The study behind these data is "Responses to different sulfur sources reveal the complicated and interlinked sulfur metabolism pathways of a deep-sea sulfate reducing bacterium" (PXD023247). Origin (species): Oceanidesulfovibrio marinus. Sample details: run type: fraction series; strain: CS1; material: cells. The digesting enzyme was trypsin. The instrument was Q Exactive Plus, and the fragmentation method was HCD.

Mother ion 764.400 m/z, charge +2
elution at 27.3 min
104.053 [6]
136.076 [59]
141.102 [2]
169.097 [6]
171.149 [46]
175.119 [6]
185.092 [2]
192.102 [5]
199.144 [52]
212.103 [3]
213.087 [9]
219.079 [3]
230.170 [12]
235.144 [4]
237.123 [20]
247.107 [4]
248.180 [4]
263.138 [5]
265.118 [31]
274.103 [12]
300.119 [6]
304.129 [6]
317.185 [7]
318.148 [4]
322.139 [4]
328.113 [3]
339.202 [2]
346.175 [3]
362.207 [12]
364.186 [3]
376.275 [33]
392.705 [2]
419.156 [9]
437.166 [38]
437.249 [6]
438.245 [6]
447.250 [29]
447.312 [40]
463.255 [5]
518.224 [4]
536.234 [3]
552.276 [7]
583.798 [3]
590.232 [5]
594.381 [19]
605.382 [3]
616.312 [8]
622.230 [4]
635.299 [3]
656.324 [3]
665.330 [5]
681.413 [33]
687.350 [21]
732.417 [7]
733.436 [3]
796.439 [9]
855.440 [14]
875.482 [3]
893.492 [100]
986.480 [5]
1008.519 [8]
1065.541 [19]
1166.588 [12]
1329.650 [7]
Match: VVYTGDPDSFAK(tmt)
Confidence in the match: 99%
Mods: a TMT 6/10/11-plex tag on K12 | Matched intensity: 82% | Bond coverage: 10 of 11 | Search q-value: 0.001 | Taxon: Oceanidesulfovibrio marinus | Order not fixed by the main ion series: none
Interpreted peaks: 136.076: imm Y, 171.149: a2, 185.092: internal DP-CO, 199.144: b2, 213.087: internal DP, 230.170: intact tag, 235.144: internal VY-CO, 237.123: internal YT-CO, 247.107: internal YT-H2O, 263.138: internal VY, 265.118: internal YT, 274.103: internal TGD, 300.119: internal PDS, 304.129: internal YTG-H2O, 322.139: internal YTG, 328.113: internal DPD, 346.175: internal VYT-H2O, 362.207: b3, 364.186: internal VYT, 376.275: y1, 437.166: internal YTGD, 438.245: y6-H2O++, 447.250: y6++, 447.312: y2, 463.255: b4, 518.224: internal PDSFA, 583.798: y9++, 594.381: y3, 635.299: b6, 656.324: y10-H2O++, 665.330: y10++, 681.413: y4, 796.439: y5, 875.482: y6-H2O, 893.492: y6, 1008.519: y7, 1065.541: y8, 1166.588: y9, 1329.650: y10